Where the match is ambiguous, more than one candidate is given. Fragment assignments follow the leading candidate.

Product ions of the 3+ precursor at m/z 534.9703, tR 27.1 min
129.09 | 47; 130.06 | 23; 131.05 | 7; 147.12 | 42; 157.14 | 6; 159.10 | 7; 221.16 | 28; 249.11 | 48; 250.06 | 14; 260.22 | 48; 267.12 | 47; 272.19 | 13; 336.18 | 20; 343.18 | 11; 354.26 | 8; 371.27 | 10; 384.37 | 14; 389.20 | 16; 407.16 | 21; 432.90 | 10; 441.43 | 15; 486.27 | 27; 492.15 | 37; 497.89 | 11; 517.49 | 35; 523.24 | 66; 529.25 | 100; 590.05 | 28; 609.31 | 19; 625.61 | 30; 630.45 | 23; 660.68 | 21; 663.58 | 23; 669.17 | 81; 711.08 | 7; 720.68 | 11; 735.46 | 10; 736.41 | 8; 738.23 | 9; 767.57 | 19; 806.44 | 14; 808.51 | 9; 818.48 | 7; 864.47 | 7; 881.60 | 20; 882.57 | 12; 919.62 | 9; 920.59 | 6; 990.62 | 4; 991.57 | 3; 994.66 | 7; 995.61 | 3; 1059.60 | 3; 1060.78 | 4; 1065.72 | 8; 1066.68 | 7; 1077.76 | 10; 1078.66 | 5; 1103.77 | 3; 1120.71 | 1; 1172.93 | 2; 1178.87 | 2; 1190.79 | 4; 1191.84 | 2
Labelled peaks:
mz,ion
147.12,y1
260.22,y2
389.20,y3
630.45,y5
767.57,y6
384.37,y6(2+)
881.60,y7
441.43,y7(2+)
994.66,y8
497.89,y8(2+)
1065.72,y9
1178.87,y10
590.05,y10(2+)
625.61,y11(2+)
669.17,y12(2+)
492.15,y13(3+)
267.12,b2
354.26,b3
609.31,b6
129.09,y1-H2O
371.27,y3-H2O
864.47,y7-NH3
249.11,b2-H2O
336.18,b3-H2O
407.16,b4-H2O
818.48,b8-H2O
663.58,b12-H2O(2+)
529.25,precursor-H2O(3+)
882.57,y7 M+1
995.61,y8 M+1
Proposed peptides:
1) EHSALAINHKLEIK (99%)
Molecular formula: C71H119N21O21 | Calculated monoisotopic mass: 1601.8889 Da | Precursor mass error: +0.1 ppm | Matched intensity: 66% | Cleavages seen: 12 of 13 | Species: Homo sapiens | Specificity: one end was not made by the enzyme | Order not fixed by the main ion series: K10-L11

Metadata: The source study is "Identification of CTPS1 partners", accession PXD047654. Organism of origin: Homo sapiens. Conditions of this sample: strain: HEK293T; material: cells; extract: GFP-Trap immunoprecipitate, on-bead tryptic digest. Cleaved with trypsin. Instrument used: Orbitrap Fusion. Fragmentation used: HCD. Fragments were measured at unit resolution, so match them within 0.5 m/z.